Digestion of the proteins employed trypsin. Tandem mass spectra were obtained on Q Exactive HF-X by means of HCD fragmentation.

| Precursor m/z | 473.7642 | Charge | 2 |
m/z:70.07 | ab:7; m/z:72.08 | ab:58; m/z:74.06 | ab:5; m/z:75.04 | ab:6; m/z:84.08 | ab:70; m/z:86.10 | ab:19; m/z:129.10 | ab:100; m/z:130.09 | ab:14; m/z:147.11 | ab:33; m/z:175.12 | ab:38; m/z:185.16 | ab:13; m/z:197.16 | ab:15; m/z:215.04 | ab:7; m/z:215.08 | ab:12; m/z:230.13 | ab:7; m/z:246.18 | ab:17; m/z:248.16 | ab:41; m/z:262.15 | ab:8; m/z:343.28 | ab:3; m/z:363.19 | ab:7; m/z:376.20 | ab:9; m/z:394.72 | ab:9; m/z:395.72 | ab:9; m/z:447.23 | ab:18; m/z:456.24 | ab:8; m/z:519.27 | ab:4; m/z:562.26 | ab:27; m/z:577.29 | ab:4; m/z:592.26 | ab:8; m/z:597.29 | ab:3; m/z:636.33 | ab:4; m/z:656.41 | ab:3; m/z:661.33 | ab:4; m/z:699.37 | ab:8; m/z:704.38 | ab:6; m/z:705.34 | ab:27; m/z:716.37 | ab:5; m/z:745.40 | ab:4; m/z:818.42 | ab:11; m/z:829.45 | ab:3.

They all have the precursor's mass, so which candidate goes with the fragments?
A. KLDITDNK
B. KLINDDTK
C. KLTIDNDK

Answer: B (KLINDDTK). How many b and y ions does each candidate match? 3 for A, 7 for B and 3 for C.

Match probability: 99%
Peak labels: 74.06 = immonium T, 84.08 = immonium K-17, 86.10 = immonium L/I, 129.10 = y(1)-18, 130.09 = y(1)-17, 147.11 = y(1), 248.16 = y(2), 363.19 = y(3), 592.26 = y(5), 699.37 = b(6), 705.34 = y(6), 818.42 = y(7)